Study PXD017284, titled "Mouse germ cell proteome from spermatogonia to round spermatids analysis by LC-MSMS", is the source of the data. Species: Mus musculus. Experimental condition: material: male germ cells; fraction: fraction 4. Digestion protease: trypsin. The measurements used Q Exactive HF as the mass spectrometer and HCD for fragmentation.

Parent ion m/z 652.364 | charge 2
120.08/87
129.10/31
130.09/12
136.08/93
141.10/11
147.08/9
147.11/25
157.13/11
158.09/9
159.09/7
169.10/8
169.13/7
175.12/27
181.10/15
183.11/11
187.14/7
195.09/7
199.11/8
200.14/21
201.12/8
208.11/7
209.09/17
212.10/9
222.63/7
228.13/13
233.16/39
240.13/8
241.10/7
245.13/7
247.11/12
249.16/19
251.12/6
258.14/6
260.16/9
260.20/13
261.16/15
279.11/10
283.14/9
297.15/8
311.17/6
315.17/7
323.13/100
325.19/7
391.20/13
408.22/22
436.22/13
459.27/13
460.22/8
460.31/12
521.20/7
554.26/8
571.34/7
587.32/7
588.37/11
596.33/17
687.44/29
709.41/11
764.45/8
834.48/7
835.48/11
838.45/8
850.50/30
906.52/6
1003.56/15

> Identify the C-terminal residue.
K = lysine.

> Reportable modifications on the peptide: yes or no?
No reportable modification.

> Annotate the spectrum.
y1-H2O = 129.10, y1-NH3 = 130.09, imm. Y = 136.08, y1 = 147.11, a2 = 199.11, b2-H2O = 209.09, y2 = 260.20, internal VQS-H2O = 297.15, internal VQS = 315.17, b3-H2O = 323.13, internal PNL = 325.19, internal NLY = 391.20, b4-H2O = 436.22, y4 = 460.31, y5-NH3 = 571.34, internal PNLYV = 587.32, y5 = 588.37, y6 = 687.44, y7 = 850.50

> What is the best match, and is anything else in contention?
EPNLYVQSILK (99%)

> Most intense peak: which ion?
m/z 323.13 corresponds to b3-H2O, i.e. the first 3 residues (EPN), charge 1+ after loss of water.